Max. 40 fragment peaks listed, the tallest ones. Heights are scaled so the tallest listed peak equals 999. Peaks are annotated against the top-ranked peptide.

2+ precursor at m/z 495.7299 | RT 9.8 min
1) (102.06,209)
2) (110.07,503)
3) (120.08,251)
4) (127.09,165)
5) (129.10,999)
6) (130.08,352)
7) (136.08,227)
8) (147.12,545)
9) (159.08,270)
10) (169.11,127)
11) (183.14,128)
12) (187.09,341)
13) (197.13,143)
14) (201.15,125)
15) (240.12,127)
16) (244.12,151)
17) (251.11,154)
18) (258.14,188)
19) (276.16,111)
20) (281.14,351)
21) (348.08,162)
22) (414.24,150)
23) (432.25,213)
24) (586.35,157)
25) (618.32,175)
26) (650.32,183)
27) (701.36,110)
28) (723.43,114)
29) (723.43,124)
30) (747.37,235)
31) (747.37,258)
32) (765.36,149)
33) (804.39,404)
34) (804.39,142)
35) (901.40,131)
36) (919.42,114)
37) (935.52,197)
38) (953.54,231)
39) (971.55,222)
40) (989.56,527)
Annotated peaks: y2 +EK = 276.16, y4 +GV = 432.25, y5 +W(diox) = 650.32, y6 +P = 747.37, y7 +G = 804.39, y8 +D = 919.42, y4-18 = 414.24, y8-18 = 901.40, a2 = 159.08
Sequence: ADGPW(diox)GVEK
Chance of being right: 0.90
Molecular formula: C43H63N11O16
Calculated mass: 989.4454 Da
Precursor mass error: -0.2 ppm
Share of listed intensity explained: 19%
Cleavages seen: 6 of 8
Residues whose order the peaks leave open: G6-V7, E8-K9

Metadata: Proteins were cut into peptides with trypsin.